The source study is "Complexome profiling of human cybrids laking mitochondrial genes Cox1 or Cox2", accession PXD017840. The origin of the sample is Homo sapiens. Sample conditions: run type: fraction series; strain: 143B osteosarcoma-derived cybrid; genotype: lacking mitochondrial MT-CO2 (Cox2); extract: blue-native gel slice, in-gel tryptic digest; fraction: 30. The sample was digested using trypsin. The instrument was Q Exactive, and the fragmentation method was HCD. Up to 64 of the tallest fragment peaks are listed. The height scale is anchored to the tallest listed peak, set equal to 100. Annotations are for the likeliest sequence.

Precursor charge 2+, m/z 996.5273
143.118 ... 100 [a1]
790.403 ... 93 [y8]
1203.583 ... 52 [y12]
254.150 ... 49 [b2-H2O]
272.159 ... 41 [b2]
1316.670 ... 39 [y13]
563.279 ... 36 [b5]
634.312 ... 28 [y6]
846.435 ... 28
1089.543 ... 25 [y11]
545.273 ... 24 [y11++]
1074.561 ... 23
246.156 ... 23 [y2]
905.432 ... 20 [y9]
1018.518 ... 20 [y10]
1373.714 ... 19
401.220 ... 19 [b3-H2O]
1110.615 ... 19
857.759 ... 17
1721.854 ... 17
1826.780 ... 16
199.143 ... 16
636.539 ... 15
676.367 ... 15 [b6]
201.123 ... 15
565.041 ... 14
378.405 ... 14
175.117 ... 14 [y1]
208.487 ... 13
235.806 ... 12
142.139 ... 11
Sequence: [Carbamidomethyl]-LTFSGLLNALDGVASTEAR
Probability correct: 0.65
Neutral mass: 1991.040 Da